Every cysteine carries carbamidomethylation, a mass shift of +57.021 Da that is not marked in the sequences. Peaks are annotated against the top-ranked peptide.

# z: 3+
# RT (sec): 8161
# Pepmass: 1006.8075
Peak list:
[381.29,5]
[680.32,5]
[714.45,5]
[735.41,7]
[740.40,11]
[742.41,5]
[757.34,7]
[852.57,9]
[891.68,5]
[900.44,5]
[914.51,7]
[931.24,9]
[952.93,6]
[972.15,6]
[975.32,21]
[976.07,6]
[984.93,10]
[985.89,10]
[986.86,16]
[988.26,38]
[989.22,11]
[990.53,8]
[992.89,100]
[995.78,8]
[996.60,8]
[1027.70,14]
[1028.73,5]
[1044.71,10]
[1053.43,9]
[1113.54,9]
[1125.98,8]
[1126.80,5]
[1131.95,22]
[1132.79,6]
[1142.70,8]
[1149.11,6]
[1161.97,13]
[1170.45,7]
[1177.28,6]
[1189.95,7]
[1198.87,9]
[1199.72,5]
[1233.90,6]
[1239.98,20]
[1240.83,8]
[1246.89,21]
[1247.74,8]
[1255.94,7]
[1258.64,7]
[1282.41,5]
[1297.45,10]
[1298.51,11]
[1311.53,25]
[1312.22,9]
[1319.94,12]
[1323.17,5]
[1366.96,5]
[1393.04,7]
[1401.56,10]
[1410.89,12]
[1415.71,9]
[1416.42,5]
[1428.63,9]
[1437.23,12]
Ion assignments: {"381.29": "y3", "680.32": "y6", "740.40": "b6-17", "757.34": "b6", "914.51": "y8", "988.26": "b16-17^2", "1027.70": "y9", "1028.73": "y9 iso1", "1053.43": "b17^2", "1131.95": "y19^2", "1142.70": "y10", "1198.87": "b20^2", "1239.98": "y21^2", "1297.45": "y22^2", "1319.94": "b22^2"}
Proposed sequence: [+43.0058]-RPEDTDMVIFRENTEDIYAGIEYAK
Conf.: less likely
Alternatives: none found

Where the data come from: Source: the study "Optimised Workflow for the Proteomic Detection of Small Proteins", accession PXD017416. The sample was taken from Bacillus subtilis subsp. subtilis str. 168. Sample details: strain: 168 trp+; material: cells; extract: Lys-C digest; method: LTQ Orbitrap Elite, CID. Fragmentation mode: CID. Fragment masses are of low resolution, good to about 0.5 m/z.